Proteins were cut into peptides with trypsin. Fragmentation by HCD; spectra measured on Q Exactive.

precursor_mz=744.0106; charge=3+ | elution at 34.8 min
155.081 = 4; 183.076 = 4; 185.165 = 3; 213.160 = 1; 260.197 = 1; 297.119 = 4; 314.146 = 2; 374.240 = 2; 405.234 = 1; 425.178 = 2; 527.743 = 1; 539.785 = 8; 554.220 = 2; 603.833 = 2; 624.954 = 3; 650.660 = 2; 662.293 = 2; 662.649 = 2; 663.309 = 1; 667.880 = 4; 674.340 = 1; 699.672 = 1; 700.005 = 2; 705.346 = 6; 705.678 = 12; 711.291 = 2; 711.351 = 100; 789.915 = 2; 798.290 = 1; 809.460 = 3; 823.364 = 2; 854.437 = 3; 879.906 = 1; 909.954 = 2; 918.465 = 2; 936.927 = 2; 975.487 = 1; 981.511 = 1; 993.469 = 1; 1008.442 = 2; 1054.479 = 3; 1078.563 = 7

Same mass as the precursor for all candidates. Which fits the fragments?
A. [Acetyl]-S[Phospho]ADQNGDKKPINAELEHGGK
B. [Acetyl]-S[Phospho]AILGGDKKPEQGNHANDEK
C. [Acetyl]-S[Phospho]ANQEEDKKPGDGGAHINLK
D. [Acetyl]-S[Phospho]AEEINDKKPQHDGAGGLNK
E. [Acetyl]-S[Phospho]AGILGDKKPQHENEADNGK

Candidate C. Ion matches (b and y): 1 for A, 1 for B, 13 for C, 3 for D and 1 for E.

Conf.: very strong
Peak assignments:
y2	260.20
y3	374.24
y8	809.46
y8++	405.23
y10	981.51
y11	1078.56
y11++	539.79
y12++	603.83
y13++	667.88
y15++	789.92
y16++	854.44
y17++	918.47
y18++	975.49
y18+++	650.66
y19+++	674.34
y17-NH3++	909.95
b2-H3PO4	183.08
b3-H3PO4	297.12
b4-H3PO4	425.18
b5-H3PO4	554.22
b7-H3PO4	798.29
b9-H3PO4	1054.48
b9-H3PO4++	527.74
b12-H3PO4++	662.29
b16-H3PO4++	823.36
b17-H3PO4++	879.91
b18-H3PO4++	936.93
b19-H3PO4++	993.47
prec-H3PO4+++	711.35
internal PG	155.08
internal ANQ	314.15